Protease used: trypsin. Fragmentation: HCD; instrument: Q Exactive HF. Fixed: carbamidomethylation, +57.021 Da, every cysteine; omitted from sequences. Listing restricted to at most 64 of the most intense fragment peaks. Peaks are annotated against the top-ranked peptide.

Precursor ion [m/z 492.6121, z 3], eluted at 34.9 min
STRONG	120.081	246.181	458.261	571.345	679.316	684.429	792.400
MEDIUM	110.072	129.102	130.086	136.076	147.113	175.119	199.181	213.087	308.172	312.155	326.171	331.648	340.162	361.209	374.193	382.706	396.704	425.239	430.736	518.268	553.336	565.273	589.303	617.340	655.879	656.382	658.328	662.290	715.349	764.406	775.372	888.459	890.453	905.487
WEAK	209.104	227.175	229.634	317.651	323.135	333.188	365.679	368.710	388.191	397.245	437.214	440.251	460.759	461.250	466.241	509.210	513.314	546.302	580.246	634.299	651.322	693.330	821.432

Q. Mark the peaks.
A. 147.113 y1 +K | 246.181 y2 +V | 361.209 y3 +D | 458.261 y4 +P | 229.634 y4²⁺ | 571.345 y5 +L | 684.429 y6 +I | 308.172 b3 +VAH | 437.214 b4 +E | 565.273 b5 +Q | 679.316 b6 +N | 340.162 b6²⁺ | 792.400 b7 +L | 396.704 b7²⁺ | 905.487 b8 +I | 129.102 y1-H2O | 130.086 y1-NH3 | 440.251 y4-H2O | 553.336 y5-H2O | 662.290 b6-NH3 | 331.648 b6-NH3²⁺ | 775.372 b7-NH3 | 388.191 b7-NH3²⁺ | 888.459 b8-NH3 | 651.322 a6 | 764.406 a7 | 199.181 internal LI-CO | 209.104 internal AH | 213.087 internal PD | 227.175 internal LI | 312.155 internal PDV | 326.171 internal LPD | 425.239 internal LPDV | 509.210 internal HEQN | 110.072 immonium H

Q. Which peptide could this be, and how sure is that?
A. VAHEQNLILPDVK (0.99)